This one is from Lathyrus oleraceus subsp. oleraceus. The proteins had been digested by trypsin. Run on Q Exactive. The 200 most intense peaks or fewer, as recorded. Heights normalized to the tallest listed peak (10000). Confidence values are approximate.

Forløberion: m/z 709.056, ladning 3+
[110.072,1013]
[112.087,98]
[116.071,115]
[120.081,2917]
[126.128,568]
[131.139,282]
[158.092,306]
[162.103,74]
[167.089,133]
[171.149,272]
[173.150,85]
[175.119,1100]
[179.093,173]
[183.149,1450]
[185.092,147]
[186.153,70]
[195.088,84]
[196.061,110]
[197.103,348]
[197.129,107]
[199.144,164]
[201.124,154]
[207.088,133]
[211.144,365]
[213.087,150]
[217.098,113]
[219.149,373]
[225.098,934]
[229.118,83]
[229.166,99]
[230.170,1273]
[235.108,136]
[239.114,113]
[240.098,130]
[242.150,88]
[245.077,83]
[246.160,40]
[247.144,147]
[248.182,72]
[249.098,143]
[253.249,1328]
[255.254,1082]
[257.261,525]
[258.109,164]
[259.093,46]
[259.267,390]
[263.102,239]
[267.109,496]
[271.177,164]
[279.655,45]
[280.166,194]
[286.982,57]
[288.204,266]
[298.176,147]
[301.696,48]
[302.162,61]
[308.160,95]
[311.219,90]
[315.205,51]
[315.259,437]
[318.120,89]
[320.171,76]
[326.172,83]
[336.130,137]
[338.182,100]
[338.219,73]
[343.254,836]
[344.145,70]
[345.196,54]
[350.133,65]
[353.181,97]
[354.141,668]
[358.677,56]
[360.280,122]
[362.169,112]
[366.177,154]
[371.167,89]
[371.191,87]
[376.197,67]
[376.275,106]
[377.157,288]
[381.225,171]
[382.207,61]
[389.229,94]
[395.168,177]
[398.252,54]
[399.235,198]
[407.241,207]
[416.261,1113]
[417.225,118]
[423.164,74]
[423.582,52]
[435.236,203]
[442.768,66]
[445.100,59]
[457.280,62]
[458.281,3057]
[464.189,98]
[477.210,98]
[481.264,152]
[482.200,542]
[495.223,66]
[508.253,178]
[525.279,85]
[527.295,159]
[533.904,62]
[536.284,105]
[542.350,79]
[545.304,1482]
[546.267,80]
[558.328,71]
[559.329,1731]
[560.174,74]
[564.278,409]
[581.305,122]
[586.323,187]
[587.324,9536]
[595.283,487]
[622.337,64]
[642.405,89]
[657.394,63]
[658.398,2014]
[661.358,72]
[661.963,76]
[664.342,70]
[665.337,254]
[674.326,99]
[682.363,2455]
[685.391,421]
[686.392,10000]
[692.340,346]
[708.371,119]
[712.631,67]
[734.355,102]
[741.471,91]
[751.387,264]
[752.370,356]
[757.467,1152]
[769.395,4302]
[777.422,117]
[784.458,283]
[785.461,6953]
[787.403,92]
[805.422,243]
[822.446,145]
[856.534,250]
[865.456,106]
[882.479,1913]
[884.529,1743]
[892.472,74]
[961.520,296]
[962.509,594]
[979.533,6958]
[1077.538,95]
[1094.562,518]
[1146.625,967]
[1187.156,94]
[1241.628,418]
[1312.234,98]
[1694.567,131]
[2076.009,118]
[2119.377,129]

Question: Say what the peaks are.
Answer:
- b4, 686.392
- b3, 587.324
- y8, 979.533
- b5, 785.461
- y6, 769.395
- b2, 458.281
- F immonium, 120.081
- y5, 682.363
- a4, 658.398
- y7, 882.479
- b6, 884.529
- a3, 559.329
- y4, 545.304
- PL-28 internal, 183.149
- tag ion, 230.170
- a5, 757.467
- y3, 416.261
- y1, 175.119
- H immonium, 110.072
- b8, 1146.625
- SH internal, 225.098
- b1, 343.254
- SHE internal, 354.141
- y8-17, 962.509
- reporter, 126.128
- SHEQ internal, 482.200
- y9, 1094.562
- HE internal, 267.109
- a1, 315.259
- y10, 1241.628
- PLSHE internal, 564.278
- VF-28 internal, 219.149
- PL internal, 211.144
- y6-17, 752.370
- SH-28 internal, 197.103
- PLSHEQ internal, 692.340
- y1-17, 158.092
- y8-18, 961.520
- HEQ-18 internal, 377.157
- reporter, 131.139
- VV-28 internal, 171.149
- y2, 288.204
- y6-18, 751.387
- y5-17, 665.337
- a6, 856.534
- FD internal, 263.102
- PLSH internal, 435.236
- y3-17, 399.235
- PLS-18 internal, 280.166
- HEQL internal, 508.253
- HEQ internal, 395.168
- VV internal, 199.144
- EQ internal, 258.109
- y2-17, 271.177
- y4-18, 527.295
- LS internal, 201.124
- y8-18(2+), 481.264
- DP internal, 213.087
- PLS internal, 298.176
- DP-28 internal, 185.092
- VF internal, 247.144
- HE-18 internal, 249.098
- SHE-18 internal, 336.130
- FD-28 internal, 235.108
- SH-18 internal, 207.088
- EQ-18 internal, 240.098
- HE-28 internal, 239.114
- VFD internal, 362.169
- y7-17, 865.456
- LSH internal, 338.182
- R-17 immonium, 112.087
- EQL-18 internal, 353.181
- y9-17, 1077.538
- QL internal, 242.150
- EQL internal, 371.191
- DPL internal, 326.172
- EV internal, 229.118
- DE internal, 245.077
- LSH-18 internal, 320.171
- DEV internal, 344.145
- y6-18(2+), 376.197
- y3-18, 398.252

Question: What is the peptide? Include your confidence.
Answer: (tmt)-LDEVVVFDPLSHEQLR (firm, 99%)

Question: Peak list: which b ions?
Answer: b1, b2, b3, b4, b5, b6 and b8.

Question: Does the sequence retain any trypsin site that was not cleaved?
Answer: There are none.